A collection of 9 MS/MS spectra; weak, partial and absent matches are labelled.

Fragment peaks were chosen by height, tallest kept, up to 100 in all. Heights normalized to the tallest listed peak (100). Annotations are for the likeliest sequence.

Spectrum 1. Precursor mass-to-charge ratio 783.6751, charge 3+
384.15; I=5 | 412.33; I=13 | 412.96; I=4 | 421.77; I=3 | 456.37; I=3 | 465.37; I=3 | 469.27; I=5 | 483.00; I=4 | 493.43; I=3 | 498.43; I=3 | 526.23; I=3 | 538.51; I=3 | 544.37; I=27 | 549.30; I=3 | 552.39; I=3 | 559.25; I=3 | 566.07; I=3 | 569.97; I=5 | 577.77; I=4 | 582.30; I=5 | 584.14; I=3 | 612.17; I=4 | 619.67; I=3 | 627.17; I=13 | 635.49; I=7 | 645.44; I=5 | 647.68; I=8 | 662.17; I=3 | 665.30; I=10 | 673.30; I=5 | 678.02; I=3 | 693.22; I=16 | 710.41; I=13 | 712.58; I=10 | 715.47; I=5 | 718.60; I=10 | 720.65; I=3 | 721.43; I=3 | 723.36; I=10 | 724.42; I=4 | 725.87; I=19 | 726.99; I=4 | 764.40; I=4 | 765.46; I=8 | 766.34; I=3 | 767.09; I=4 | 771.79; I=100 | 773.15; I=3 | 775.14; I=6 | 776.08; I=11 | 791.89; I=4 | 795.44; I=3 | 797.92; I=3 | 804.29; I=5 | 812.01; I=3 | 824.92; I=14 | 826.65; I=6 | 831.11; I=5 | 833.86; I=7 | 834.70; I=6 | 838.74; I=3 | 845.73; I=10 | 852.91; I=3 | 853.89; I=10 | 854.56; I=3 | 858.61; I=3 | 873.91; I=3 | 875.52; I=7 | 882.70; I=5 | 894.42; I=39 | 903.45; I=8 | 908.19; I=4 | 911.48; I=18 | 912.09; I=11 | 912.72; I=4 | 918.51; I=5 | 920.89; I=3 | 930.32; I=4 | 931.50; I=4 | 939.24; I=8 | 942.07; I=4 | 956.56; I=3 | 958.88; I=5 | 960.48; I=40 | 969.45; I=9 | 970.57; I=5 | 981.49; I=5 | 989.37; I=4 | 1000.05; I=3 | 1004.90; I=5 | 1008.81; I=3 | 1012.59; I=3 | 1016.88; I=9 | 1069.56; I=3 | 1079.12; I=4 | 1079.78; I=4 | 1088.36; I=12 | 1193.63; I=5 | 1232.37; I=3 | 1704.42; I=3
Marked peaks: 412.33 b5; 469.27 b6; 544.37 y6; 582.30 b7; 645.44 y7; 665.30 b8-H2O; 710.41 y15-H2O++; 824.92 y18-H2O++; 833.86 y18++; 854.56 b20-H3PO4++; 894.42 b20-H2O++ or b11-H2O; 969.45 y21++; 1012.59 y23-H3PO4++; 1069.56 y11; 1088.36 b25++ or y24-H2O++; 1193.63 b14
Peptide call: GVAALGLTSAAS[Phospho]GGSEGGT[Phospho]TPGGGTR
Match confidence: 0.25
Alternative assignments: GVAALGLTS[Phospho]AASGGSEGGT[Phospho]TPGGGTR (prob. 0.15); GVAALGLTSAAS[Phospho]GGS[Phospho]EGGTTPGGGTR (prob. 0.15); GVAALGLTSAASGGS[Phospho]EGGT[Phospho]TPGGGTR (prob. 0.10)

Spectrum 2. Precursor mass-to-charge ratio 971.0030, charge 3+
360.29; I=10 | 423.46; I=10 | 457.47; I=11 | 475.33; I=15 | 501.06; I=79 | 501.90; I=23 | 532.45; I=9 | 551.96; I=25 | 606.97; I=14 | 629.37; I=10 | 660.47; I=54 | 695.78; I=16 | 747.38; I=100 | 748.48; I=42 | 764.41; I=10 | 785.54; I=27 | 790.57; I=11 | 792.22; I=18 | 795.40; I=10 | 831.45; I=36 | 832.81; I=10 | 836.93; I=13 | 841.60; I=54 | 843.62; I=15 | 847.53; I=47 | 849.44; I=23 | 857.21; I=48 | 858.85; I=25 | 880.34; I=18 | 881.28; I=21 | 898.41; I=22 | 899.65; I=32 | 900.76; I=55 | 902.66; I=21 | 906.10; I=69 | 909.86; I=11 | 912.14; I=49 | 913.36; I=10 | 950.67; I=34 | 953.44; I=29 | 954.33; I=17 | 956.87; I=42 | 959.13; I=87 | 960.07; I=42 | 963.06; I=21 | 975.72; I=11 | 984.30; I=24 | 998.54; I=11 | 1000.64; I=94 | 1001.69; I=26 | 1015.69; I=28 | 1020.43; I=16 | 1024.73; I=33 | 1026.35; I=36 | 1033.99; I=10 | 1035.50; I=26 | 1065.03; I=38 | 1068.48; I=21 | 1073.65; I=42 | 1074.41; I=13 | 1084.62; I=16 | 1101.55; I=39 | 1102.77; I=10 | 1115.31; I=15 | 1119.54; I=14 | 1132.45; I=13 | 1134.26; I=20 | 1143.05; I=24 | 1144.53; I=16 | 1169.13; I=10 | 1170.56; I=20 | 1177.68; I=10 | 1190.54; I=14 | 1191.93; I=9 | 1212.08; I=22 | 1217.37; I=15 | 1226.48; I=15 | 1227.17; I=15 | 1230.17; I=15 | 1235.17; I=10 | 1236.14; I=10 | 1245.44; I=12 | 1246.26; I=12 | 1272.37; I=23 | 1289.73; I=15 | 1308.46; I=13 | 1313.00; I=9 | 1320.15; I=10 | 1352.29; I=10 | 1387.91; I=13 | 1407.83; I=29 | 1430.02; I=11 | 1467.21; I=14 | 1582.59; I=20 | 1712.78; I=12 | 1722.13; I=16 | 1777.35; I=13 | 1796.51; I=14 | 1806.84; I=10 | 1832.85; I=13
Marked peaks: 360.29 y4; 475.33 y5; 501.06 y12++; 532.45 y6; 660.47 y8; 747.38 y9; 748.48 y9 isotope; 841.60 b15++; 857.21 b16-H3PO4++; 906.10 b16++; 984.30 b19-H3PO4++; 1000.64 y12; 1001.69 y12 isotope; 1084.62 y13-NH3; 1101.55 y13; 1143.05 y23++; 1177.68 y24-H3PO4++; 1190.54 b23++; 1226.48 y24++; 1235.17 y25-H3PO4++; 1245.44 b12-H3PO4; 1320.15 b28-H3PO4++
Peptide call: DGDGDS[Phospho]GDS[Phospho]DM[Oxidation]DHTTQTPGVSGAGDAGGR
Match confidence: 0.55
Alternative assignments: DGDGDS[Phospho]GDSDM[Oxidation]DHT[Phospho]TQTPGVSGAGDAGGR (prob. 0.20); DGDGDSGDS[Phospho]DM[Oxidation]DHT[Phospho]TQTPGVSGAGDAGGR (prob. 0.10)

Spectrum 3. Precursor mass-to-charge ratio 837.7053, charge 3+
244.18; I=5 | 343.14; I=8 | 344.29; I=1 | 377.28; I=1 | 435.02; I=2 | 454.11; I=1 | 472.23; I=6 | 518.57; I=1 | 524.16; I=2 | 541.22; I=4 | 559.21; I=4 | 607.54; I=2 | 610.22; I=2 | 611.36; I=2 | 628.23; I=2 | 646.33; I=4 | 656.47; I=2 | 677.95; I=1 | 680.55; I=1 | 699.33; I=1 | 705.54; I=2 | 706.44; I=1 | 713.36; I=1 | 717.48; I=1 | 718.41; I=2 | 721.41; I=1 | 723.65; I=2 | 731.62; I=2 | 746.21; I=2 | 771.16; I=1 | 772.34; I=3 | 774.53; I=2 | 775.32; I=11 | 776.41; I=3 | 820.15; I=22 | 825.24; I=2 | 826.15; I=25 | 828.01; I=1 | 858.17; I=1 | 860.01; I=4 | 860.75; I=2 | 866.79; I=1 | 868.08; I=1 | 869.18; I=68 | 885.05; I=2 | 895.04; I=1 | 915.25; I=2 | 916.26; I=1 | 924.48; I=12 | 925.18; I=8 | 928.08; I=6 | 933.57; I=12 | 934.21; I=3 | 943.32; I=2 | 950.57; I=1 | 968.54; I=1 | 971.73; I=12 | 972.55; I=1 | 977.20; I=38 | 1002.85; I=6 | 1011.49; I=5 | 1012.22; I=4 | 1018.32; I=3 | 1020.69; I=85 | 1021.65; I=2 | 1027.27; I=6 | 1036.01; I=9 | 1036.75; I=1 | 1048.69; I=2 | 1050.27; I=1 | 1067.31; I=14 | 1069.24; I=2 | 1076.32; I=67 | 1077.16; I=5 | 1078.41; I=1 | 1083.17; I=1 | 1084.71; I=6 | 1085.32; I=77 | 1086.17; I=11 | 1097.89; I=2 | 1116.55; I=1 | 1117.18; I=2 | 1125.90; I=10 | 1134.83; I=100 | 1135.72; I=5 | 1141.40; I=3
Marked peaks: 244.18 b2; 343.14 b3; 472.23 b4; 541.22 b5-H2O; 559.21 b5; 607.54 y11-H3PO4++; 646.33 b6; 775.32 b7; 776.41 b7 isotope; 820.15 y16-H3PO4++ or y15++; 869.18 y16++; 928.08 y18-H3PO4++; 933.57 y17++; 971.73 y19-H3PO4++; 977.20 y18++; 1011.49 y19-H2O++; 1018.32 y9-NH3; 1020.69 y19++; 1036.01 y20-H3PO4++; 1085.32 y20++; 1125.90 y21-H2O++ or y21-NH3++; 1134.83 y21++
Peptide call: DQVESSEPAGTVYLS[Phospho]DGEGHVVR
Match confidence: 0.90
Alternative assignments: DQVESSEPAGT[Phospho]VYLSDGEGHVVR (prob. 0.05); DQVESSEPAGTVY[Phospho]LSDGEGHVVR (prob. 0.05)
Modifications: phosphorylation on S15
Formula: C102H160N29O43P
Explained intensity: 66%
Cleavages seen: 6 of 22
Residues the ladder does not order: D1-Q2, P8-R23

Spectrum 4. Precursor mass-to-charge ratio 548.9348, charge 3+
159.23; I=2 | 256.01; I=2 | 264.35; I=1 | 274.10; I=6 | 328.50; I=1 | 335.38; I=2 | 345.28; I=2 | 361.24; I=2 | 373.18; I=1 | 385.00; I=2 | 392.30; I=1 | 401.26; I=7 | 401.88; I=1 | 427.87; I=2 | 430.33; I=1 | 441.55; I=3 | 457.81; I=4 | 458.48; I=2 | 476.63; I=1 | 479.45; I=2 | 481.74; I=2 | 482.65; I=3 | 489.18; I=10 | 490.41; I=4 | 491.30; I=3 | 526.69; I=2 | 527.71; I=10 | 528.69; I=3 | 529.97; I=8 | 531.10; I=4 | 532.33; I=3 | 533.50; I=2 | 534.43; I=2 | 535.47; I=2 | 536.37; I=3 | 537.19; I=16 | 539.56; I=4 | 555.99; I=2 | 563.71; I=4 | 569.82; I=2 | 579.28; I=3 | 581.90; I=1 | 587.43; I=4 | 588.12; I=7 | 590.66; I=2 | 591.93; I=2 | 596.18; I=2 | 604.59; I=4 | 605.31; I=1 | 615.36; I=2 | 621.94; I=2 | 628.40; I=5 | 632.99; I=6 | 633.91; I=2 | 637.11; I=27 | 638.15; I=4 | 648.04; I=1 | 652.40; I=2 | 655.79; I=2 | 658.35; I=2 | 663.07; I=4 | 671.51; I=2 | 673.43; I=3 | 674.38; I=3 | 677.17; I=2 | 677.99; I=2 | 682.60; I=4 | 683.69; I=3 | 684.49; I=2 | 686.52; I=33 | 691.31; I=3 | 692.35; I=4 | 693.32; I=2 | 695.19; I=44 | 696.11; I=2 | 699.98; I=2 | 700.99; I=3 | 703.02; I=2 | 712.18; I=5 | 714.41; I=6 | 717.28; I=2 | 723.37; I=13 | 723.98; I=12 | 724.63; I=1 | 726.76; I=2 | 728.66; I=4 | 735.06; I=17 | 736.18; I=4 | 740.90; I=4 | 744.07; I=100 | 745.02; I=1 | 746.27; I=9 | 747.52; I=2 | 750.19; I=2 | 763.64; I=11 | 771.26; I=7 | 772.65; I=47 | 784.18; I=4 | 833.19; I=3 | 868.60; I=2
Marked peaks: 274.10 b3; 361.24 y3; 489.18 y4; 637.11 y10++ or y11-H3PO4++; 686.52 y11++; 695.19 y12-H3PO4++; 700.99 b13-H3PO4++; 723.37 y13-H3PO4++; 735.06 y12-H2O++; 744.07 y12++; 746.27 b7; 763.64 y13-H2O++ or y13-NH3++; 771.26 y6; 772.65 y13++
Peptide call: TGDVM[Oxidation]ILKS[Phospho]DQTLK
Match confidence: 0.98
Modifications: oxidation on M5 and phosphorylation on S9
Formula: C66H118N17O27PS
Explained intensity: 55%
Cleavages seen: 7 of 13
Residues the ladder does not order: V4-L7, S9-D10, T12-K14

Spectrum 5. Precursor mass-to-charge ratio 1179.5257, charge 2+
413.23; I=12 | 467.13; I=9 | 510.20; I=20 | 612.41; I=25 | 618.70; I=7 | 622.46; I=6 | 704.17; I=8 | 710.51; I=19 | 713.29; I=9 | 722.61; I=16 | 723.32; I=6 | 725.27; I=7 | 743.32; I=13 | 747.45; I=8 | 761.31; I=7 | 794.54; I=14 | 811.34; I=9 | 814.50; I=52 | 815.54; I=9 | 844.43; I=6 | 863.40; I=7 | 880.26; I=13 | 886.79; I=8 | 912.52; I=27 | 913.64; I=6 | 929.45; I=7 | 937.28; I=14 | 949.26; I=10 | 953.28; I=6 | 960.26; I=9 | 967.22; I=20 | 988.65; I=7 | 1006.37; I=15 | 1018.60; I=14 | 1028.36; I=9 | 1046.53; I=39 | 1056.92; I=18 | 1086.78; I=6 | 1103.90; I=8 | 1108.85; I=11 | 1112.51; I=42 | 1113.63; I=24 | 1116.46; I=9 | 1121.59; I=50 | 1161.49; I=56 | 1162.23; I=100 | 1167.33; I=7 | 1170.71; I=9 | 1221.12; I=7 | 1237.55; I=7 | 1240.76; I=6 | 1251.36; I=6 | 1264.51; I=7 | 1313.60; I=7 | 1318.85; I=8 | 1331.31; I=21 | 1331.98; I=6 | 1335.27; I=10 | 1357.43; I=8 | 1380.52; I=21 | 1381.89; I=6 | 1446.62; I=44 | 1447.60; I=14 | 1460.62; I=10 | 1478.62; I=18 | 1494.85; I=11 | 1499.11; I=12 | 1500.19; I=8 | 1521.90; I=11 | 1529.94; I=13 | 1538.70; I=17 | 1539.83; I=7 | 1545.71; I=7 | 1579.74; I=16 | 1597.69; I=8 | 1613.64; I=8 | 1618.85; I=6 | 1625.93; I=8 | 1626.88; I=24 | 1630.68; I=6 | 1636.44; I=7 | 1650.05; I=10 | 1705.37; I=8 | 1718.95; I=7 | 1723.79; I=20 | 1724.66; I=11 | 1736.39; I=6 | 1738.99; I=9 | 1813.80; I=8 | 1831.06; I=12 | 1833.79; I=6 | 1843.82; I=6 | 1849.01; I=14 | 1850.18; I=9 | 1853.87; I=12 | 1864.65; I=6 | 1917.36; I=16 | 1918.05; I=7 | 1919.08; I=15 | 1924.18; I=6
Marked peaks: 510.20 y4; 612.41 y6-H3PO4; 710.51 y6; 713.29 y7-H3PO4; 722.61 b8; 761.31 b9-H2O; 811.34 y7; 814.50 y8-H3PO4; 815.54 y8-H3PO4 isotope; 863.40 b10-NH3; 912.52 y8; 913.64 y8 isotope; 929.45 y9-H3PO4; 1046.53 y21-H3PO4++; 1170.71 prec-H2O++; 1313.60 b14-H2O; 1380.52 y13-H3PO4; 1446.62 b15; 1447.60 b15 isotope; 1460.62 y13-H2O; 1478.62 y13; 1538.70 y15-H3PO4; 1539.83 y15-H3PO4 isotope; 1579.74 y14; 1618.85 y15-H2O; 1625.93 y16-H3PO4; 1630.68 b17-H2O; 1718.95 b18-NH3; 1723.79 y16; 1724.66 y16 isotope; 1738.99 y17-H3PO4; 1831.06 b19-H2O; 1849.01 b19; 1850.18 b19 isotope; 1918.05 b20-H3PO4
Peptide call: APPAANLSGTGSC[Carbamidomethyl]FDTTSLS[Phospho]PAR
Match confidence: 0.98
Modifications: carbamidomethylation on C13 and phosphorylation on S20
Formula: C95H153N28O38PS
Explained intensity: 38%
Cleavages seen: 8 of 22
Residues the ladder does not order: A1-L7, G11-D15, S18-L19, S20-R23

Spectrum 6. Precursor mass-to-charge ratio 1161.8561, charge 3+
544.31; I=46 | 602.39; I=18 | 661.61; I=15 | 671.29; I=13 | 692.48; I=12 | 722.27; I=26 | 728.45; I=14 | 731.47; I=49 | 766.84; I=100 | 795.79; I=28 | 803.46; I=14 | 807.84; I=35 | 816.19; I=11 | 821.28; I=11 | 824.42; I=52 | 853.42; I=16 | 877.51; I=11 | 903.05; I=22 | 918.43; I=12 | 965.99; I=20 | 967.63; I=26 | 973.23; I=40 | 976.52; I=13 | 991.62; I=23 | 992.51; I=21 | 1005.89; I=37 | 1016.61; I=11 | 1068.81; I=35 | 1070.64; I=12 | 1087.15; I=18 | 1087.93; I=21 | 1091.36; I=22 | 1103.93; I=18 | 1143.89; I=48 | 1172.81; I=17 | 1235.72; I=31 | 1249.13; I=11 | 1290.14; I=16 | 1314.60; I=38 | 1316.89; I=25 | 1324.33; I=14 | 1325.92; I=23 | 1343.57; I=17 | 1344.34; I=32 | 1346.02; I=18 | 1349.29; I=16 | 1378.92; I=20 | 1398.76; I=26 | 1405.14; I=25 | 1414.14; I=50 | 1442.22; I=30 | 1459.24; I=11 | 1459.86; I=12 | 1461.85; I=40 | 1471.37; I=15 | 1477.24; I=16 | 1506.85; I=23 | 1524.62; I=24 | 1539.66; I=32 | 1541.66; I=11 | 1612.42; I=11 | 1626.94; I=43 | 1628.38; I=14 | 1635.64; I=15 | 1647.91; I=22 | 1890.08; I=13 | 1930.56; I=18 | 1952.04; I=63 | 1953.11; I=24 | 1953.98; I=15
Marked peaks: 544.31 y6; 602.39 b5; 728.45 y8; 731.47 y15++; 766.84 y16++; 824.42 y17++; 967.63 b17-H2O++; 973.23 y20++; 976.52 b17++; 1068.81 y12; 1235.72 y13; 1316.89 y26++; 1349.29 y27-H3PO4++; 1378.92 b25++; 1414.14 b26++; 1461.85 y15; 1477.24 y29++; 1539.66 b13; 1541.66 b29++ or y31-H3PO4++; 1626.94 b14; 1647.91 y17 or y32++; 1952.04 b17; 1953.11 b17 isotope
Peptide call: [Acetyl]-M[Oxidation]DLLASYGDDEDRSPLDAPES[Phospho]PTAAAIAASAPK
Match confidence: 0.95
Modifications: acetylation on the N-terminus, oxidation on M1 and phosphorylation on S21
Formula: C144H228N37O59PS
Explained intensity: 46%
Cleavages seen: 13 of 32
Residues the ladder does not order: M1-L4, S6-Y7, G8-R13, P15-L16, P19-E20, P22-A25, A28-K33

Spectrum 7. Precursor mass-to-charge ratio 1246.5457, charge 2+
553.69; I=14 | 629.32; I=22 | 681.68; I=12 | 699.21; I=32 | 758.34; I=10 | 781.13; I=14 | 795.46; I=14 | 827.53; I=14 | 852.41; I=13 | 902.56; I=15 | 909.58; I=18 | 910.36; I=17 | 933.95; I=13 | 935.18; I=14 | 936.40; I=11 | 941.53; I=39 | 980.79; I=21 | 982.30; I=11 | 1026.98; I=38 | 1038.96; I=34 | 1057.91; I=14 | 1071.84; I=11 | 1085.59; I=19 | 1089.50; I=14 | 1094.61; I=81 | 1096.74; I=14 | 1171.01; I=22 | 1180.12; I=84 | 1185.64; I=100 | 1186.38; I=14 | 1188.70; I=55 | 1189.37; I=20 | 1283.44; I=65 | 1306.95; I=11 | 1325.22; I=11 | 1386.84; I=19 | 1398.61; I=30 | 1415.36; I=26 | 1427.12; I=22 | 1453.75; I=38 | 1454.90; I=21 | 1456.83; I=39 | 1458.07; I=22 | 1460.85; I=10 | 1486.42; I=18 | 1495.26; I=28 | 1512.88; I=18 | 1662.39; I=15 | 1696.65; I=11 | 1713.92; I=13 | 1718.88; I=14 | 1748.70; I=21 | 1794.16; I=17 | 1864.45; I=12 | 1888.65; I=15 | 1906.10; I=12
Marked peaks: 629.32 b5; 699.21 y6; 795.46 y7-NH3; 909.58 y8; 941.53 b9-H3PO4; 1094.61 y10; 1185.64 b11-H3PO4; 1283.44 b11; 1398.61 b12; 1453.75 y13; 1454.90 y13 isotope
Peptide call: RVEEDAGS[Phospho]DEDDNAPLPLVDQK
Match confidence: 0.90
Modifications: phosphorylation on S8
Formula: C99H159N28O45P
Explained intensity: 35%
Cleavages seen: 6 of 21
Residues the ladder does not order: R1-D5, A6-D9, E10-D11, N13-A14, P15-L16, P17-K22

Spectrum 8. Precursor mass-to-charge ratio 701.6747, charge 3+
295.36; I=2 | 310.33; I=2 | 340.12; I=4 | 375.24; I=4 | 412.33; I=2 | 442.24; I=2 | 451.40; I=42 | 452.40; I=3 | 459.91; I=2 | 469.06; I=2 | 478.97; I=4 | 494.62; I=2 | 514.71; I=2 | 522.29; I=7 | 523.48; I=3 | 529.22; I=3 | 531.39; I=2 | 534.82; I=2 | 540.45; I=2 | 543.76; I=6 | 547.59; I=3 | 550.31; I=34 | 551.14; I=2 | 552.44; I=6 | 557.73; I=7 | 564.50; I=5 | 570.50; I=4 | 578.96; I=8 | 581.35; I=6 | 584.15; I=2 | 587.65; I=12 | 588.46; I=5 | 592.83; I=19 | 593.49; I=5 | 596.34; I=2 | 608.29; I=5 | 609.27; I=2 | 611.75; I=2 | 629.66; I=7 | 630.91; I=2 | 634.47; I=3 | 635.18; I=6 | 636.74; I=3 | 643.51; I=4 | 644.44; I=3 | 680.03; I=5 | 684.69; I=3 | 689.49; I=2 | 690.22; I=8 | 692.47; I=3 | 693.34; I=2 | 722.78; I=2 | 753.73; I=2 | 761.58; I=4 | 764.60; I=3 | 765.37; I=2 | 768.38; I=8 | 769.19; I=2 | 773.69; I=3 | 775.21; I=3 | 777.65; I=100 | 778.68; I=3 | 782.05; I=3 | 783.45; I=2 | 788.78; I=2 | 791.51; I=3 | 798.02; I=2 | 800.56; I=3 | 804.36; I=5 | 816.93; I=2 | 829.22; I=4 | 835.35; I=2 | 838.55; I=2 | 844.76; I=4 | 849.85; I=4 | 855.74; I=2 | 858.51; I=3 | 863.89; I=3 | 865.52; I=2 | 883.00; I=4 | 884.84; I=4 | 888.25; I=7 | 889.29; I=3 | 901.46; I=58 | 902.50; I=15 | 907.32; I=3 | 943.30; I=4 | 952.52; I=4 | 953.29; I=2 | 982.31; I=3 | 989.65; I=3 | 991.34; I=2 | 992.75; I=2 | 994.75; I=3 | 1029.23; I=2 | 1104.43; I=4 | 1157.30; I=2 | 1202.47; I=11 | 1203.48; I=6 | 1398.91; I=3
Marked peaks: 340.12 b3; 375.24 y3; 451.40 y8++; 550.31 b5; 551.14 b5 isotope; 592.83 b13-H2O++; 608.29 y12++; 775.21 b8; 777.65 y16++; 804.36 y7; 888.25 b9; 889.29 b9 isotope; 901.46 y8; 902.50 y8 isotope; 1202.47 b13; 1203.48 b13 isotope
Peptide call: GTT[Phospho]PIPGALTGGVPEQTAAER
Match confidence: 0.75
Alternative assignments: GT[Phospho]TPIPGALTGGVPEQTAAER (prob. 0.25)

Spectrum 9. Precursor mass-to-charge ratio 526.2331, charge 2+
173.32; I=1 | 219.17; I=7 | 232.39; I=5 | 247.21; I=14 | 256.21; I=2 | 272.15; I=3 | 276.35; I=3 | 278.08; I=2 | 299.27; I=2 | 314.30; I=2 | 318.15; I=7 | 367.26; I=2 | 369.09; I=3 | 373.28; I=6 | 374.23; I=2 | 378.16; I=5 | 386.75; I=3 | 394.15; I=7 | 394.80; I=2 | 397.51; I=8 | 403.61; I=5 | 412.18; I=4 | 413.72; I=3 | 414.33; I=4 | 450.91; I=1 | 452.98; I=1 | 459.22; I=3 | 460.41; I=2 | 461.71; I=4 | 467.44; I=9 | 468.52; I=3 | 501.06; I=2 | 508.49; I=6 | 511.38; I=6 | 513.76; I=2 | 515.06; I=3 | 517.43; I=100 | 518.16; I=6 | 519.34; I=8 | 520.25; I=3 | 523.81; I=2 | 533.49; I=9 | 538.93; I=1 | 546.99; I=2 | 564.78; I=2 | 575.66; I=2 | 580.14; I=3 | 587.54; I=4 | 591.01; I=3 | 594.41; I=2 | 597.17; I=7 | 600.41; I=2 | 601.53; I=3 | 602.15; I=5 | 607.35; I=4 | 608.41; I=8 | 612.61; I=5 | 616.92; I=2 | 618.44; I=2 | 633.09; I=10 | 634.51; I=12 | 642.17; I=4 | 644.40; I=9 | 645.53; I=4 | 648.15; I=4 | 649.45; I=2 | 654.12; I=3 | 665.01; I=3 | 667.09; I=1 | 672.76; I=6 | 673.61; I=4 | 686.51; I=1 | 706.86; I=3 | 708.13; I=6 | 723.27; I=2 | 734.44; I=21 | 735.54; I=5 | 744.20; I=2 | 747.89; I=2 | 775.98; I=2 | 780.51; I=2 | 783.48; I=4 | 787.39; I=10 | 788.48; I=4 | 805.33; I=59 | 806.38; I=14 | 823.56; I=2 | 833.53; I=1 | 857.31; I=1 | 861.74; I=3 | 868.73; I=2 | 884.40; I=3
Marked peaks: 219.17 a2; 247.21 b2; 276.35 y2; 318.15 b3; 517.43 prec-H2O++; 519.34 y3; 520.25 y3 isotope; 533.49 b5; 633.09 y4; 734.44 y5; 735.54 y5 isotope; 787.39 y6-H2O; 805.33 y6; 806.38 y6 isotope
Peptide call: VFATNY[Phospho]TR
Match confidence: 0.95
Modifications: phosphorylation on Y6
Formula: C44H67N12O16P
Explained intensity: 50%
Cleavages seen: 5 of 7
Residues the ladder does not order: V1-F2, T7-R8

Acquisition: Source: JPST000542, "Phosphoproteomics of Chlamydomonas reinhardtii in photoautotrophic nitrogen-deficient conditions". enzyme=trypsin. These spectra were measured on LTQ Orbitrap. Fragment masses are of low resolution, good to about 0.5 m/z.